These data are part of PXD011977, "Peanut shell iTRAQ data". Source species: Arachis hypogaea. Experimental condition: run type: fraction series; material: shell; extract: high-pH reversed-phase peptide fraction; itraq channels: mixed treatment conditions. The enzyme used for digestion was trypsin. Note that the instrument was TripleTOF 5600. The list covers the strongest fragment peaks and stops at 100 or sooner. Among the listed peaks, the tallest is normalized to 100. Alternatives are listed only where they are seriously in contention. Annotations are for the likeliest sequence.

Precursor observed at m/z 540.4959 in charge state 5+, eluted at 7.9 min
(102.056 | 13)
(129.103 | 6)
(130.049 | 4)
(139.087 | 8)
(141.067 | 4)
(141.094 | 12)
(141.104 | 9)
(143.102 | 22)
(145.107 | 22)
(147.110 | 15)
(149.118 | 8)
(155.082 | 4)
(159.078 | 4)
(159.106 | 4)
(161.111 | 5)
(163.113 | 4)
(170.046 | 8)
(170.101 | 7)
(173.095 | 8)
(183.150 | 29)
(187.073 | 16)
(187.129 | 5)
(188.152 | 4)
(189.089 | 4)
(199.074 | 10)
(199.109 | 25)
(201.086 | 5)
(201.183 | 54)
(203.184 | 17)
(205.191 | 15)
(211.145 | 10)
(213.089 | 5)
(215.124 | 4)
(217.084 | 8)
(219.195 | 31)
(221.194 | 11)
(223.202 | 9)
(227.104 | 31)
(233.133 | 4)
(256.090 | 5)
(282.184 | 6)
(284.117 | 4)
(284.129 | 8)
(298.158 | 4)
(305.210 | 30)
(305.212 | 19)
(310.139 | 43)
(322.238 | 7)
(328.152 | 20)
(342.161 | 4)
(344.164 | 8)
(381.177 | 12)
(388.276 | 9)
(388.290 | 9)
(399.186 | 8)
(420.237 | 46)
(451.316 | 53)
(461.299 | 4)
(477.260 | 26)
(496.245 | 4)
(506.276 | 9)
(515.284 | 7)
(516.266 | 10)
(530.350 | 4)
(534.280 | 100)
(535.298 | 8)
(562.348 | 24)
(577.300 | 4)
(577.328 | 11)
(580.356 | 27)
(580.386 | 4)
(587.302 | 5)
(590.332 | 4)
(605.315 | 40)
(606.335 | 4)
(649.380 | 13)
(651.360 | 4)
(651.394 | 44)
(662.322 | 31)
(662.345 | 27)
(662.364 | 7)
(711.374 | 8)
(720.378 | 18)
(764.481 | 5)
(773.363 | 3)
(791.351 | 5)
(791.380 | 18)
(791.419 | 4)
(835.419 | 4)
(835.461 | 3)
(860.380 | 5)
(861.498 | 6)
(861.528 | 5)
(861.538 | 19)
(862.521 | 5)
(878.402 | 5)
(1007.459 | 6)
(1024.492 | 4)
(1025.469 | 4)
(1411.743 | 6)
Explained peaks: 451.316 [y1 +K[+304.2054]] | 580.356 [y2 +E] | 651.394 [y3 +A] | 764.481 [y4 +I] | 861.538 [y5 +P] | 420.237 [b1 +[+304.2054]-D] | 477.260 [b2 +G] | 534.280 [b3 +G] | 605.315 [b4 +A] | 662.345 [b5 +G] | 791.380 [b6 +E] | 878.402 [b7 +S] | 1007.459 [b8 +E] | 720.378 [b9++ +K[+304.2054]] | 562.348 [y2-H2O] | 516.266 [b3-H2O] | 587.302 [b4-H2O] | 773.363 [b6-H2O] | 711.374 [b9-H2O++] | 310.139 [int. PET-H2O] | 328.152 [int. PET] | 399.186 [int. PETA] | 649.380 [int. SEK[+304.2054]] | 102.056 [immonium E] | 305.212 [tag ion]
Interpretation: [+304.2054]-DGGAGESEK[+304.2054]PETAPIAEK[+304.2054]
Reliability: 99%
Other candidates: n/a
Monoisotopic mass: 2697.4589 Da
Mass error: -5.8 ppm
Matched intensity: 46%
Backbone bonds with an ion: 14 of 17
From protein: MBD domain-containing protein (Ahy_A01g001226, A0A445EME7)
Protein positions: 220-237
Stretches of unproven order: P10-A13